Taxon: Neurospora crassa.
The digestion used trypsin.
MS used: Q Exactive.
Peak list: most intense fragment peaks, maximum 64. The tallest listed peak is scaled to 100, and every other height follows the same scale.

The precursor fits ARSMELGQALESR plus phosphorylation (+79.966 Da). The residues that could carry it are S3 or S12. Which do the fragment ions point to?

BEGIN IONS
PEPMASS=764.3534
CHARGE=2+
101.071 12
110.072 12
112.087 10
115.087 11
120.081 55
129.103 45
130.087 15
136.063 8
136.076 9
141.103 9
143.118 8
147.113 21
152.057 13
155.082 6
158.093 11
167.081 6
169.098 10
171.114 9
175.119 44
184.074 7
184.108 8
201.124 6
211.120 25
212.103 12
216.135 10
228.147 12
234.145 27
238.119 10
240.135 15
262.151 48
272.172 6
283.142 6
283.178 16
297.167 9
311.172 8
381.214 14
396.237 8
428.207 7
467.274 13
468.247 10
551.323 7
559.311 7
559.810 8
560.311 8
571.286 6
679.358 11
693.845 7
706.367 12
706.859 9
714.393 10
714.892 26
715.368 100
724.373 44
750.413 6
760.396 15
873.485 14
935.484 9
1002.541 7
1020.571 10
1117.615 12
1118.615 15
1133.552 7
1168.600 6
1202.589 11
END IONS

A modification at S3 accounts for y2 at 262.151, y7 at 760.396 and y8 at 873.485, whereas one at S12 does not. The site is S3: ARS[+79.9663]MELGQALESR.

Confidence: very strong, 99%
Fragment matches:
| m/z | ion |
|---|---|
| 175.119 | y1 |
| 262.151 | y2 |
| 760.396 | y7 |
| 873.485 | y8 |
| 1002.541 | y9 |
| 1133.552 | y10 |
| 228.147 | b2 |
| 158.093 | y1-NH3 |
| 1202.589 | y11-H3PO4 |
| 211.120 | b2-NH3 |
| 297.167 | b3-H3PO4 |
| 428.207 | b4-H3PO4 |
| 1168.600 | b11-H3PO4 |
| 715.368 | precursor-H3PO4++ |
| 101.071 | Q immonium |
| 112.087 | R-NH3 immonium |